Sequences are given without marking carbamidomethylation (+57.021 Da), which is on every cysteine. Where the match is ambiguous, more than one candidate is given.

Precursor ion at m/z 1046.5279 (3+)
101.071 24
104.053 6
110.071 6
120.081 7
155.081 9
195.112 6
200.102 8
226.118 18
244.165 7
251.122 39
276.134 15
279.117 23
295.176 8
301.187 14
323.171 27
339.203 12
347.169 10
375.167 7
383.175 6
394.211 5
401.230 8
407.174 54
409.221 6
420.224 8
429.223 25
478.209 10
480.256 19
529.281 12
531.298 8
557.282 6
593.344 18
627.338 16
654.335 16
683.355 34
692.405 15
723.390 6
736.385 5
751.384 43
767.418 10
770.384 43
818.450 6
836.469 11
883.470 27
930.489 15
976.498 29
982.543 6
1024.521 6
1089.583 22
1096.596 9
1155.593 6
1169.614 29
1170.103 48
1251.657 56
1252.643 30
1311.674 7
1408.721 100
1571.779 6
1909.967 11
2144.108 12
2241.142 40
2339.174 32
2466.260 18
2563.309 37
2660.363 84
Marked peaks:
1408.721: y16+
2660.363: y28+
407.174: b3+
770.384: y8+
2241.142: y23+
251.122: a2+
2563.309: y27+
683.355: y7+
1169.614: y24++
323.171: int(APPG)
883.470: y9+
429.223: int(PPPH)
101.071: Q immonium
279.117: b2+
2466.260: y26+
226.118: int(PQ)
654.335: int(PPPHPQ)
276.134: int(FQ)
301.187: y3+
2144.108: y22+
529.281: y5+
339.203: int(PQL)
1909.967: y20+
478.209: b4+
347.169: int(FQA)
1096.596: y12+
155.081: int(PG)
420.224: int(PPGAP)
200.102: int(QA)
375.167: int(YPGG)
1311.674: y15+
244.165: y2+
120.081: F immonium
110.071: H immonium
383.175: int(GPPM)
557.282: int(PPHPQ)
195.112: int(PP)
982.543: y10+
104.053: M immonium
1571.779: y17+
394.211: int(QAPP)
Possible peptides:
- MFQAPPGAPPPHPQLYPGGTGGVLSGPPMGPK, 0.99
Modifications: none
Formula: C144H217N37O38S2
Error: -0.3 ppm
Matched intensity: 67%
Bonds covered: 20 of 31

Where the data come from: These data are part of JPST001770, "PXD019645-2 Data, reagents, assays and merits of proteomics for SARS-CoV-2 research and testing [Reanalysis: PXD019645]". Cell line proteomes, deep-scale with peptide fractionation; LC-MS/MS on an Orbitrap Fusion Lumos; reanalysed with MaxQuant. Protease used: trypsin. What were the spectra measured on? Orbitrap Fusion Lumos.